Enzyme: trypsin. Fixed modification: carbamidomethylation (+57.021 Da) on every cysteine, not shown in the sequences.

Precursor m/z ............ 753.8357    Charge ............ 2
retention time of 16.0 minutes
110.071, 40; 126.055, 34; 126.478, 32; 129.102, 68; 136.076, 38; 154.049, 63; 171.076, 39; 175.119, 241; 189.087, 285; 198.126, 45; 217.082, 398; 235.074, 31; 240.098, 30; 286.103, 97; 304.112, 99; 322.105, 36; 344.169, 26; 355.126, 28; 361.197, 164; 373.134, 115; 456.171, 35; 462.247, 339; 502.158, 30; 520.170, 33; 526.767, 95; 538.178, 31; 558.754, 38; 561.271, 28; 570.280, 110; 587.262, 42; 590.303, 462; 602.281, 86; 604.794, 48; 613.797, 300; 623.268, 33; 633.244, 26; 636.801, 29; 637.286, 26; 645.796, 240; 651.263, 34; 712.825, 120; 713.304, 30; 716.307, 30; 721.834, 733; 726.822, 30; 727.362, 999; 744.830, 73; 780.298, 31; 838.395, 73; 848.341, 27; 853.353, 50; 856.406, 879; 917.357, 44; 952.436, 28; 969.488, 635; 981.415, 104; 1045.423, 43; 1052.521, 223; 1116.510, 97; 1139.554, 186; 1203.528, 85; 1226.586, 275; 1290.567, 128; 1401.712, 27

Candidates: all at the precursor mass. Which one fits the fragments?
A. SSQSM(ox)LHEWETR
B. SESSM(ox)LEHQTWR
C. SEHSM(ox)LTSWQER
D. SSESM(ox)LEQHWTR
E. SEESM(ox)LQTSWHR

Answer: B, SESSM(ox)LEHQTWR. Matches among the b and y ions: 1 for A, 16 for B, 5 for C, 12 for D and 4 for E.

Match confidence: 0.99
Fragment ions: 110.071: imm. H; 175.119: y1; 189.087: a2; 217.082: b2; 235.074: int SM(ox); 286.103: b3-H2O; 304.112: b3; 322.105: int SSM(ox); 344.169: y2-NH3; 361.197: y2; 373.134: b4-H2O; 462.247: y3; 520.170: b5-H2O; 538.178: b5; 570.280: y9-CH4SO(2+); 587.262: b6-CH4SO; 590.303: y4; 602.281: y9(2+); 613.797: y10-CH4SO(2+); 623.268: a6; 637.286: y10-NH3(2+); 645.796: y10(2+); 651.263: b6; 716.307: b7-CH4SO; 721.834: prec-CH4SO(2+); 727.362: y5; 744.830: prec-H2O(2+); 780.298: b7; 838.395: y6-H2O; 856.406: y6; 917.357: b8; 969.488: y7; 1045.423: b9; 1052.521: y8-CH4SO; 1139.554: y9-CH4SO; 1226.586: y10-CH4SO